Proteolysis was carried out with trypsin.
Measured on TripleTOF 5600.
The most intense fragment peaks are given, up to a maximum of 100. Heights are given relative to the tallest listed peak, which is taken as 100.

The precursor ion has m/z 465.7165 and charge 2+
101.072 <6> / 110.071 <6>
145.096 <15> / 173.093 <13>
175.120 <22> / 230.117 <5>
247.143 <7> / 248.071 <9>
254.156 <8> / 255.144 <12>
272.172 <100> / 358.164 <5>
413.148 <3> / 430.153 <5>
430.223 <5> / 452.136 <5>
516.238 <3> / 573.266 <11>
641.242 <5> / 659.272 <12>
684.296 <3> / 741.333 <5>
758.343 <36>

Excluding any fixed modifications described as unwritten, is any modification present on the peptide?
No reportable modification.

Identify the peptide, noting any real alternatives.
1. TAGQGEDPR, probability 0.99

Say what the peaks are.
175.120 -> y1, 272.172 -> y2, 516.238 -> y4, 573.266 -> y5, 758.343 -> y7, 173.093 -> b2, 230.117 -> b3, 659.272 -> b7, 255.144 -> y2-NH3, 684.296 -> y6-NH3, 641.242 -> b7-H2O, 145.096 -> a2, 101.072 -> Q immonium

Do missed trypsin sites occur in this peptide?
No site was missed.

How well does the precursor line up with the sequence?
From the calculated m/z, 465.7174, an error of -2.0 ppm follows.